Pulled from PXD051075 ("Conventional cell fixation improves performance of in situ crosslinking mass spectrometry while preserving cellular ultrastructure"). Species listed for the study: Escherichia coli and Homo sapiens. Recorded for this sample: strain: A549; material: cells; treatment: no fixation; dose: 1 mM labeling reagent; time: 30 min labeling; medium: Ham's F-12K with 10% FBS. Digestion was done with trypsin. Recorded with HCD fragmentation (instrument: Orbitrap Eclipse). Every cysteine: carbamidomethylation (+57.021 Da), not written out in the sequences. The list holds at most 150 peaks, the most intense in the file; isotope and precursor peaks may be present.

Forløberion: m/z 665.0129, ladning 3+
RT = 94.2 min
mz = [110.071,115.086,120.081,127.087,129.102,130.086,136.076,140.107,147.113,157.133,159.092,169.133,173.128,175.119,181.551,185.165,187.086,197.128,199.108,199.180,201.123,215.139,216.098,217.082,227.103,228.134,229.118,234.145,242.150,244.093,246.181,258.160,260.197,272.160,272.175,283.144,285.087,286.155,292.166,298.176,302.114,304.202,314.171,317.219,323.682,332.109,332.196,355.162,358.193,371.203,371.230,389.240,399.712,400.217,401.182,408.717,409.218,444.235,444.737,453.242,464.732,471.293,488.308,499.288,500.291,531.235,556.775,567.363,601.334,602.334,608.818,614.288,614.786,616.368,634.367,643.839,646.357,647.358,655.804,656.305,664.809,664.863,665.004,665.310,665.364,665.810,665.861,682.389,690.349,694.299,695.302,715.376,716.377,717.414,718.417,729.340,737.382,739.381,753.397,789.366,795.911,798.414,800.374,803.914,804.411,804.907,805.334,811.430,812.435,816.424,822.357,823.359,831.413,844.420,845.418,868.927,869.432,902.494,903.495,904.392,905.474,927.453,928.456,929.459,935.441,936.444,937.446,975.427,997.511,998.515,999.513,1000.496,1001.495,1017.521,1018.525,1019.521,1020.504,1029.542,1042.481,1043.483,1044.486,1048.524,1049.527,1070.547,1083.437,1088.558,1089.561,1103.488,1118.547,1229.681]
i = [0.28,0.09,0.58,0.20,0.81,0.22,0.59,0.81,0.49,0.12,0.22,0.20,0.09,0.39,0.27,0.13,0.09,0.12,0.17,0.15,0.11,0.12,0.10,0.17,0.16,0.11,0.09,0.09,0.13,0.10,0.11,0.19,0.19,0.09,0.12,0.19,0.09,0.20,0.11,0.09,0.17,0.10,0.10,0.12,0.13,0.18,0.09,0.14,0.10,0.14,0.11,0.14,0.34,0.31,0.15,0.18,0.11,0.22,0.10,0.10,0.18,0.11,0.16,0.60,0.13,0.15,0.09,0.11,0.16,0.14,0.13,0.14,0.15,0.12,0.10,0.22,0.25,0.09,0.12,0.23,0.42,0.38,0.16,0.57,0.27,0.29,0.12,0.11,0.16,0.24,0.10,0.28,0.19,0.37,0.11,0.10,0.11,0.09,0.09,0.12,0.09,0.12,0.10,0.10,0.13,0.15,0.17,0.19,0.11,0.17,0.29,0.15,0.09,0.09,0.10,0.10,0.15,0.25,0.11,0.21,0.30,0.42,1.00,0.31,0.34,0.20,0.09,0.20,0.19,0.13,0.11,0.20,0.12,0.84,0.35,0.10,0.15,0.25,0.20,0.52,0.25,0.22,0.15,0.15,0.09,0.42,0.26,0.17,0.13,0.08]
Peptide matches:
1. K[Propionyl]SQVFSTAADGQTQVEIK, probability 0.70
2. [Propionyl]-KSQVFSTAADGQTQVEIK, probability 0.05
Interpreted peaks, assuming the first: 120.081 is imm(F); 129.102 is y1-H2O; 130.086 is y1-NH3; 147.113 is y1; 157.133 is a1; 244.093 is int(ADG); 260.197 is y2; 272.160 is b2; 323.682 is b5++; 358.193 is b6-H2O++; 371.230 is y3-H2O; 389.240 is y3; 408.717 is b7-H2O++; 409.218 is b7-H2O++ M+1; 444.235 is b8-H2O++; 444.737 is b8-H2O++ M+1; 453.242 is b8++; 471.293 is a4; 488.308 is y4; 499.288 is b4; 500.291 is b4 M+1; 616.368 is y5; 646.357 is b5; 647.358 is b5 M+1; 715.376 is b6-H2O; 716.377 is b6-H2O M+1; 717.414 is y6; 718.417 is y6 M+1; 816.424 is b7-H2O; 902.494 is y8; 903.495 is y8 M+1; 905.474 is b8; 1000.496 is y9-NH3; 1001.495 is y9-NH3 M+1; 1017.521 is y9; 1018.525 is y9 M+1; 1019.521 is y9 M+2; 1070.547 is y10-H2O; 1088.558 is y10; 1089.561 is y10 M+1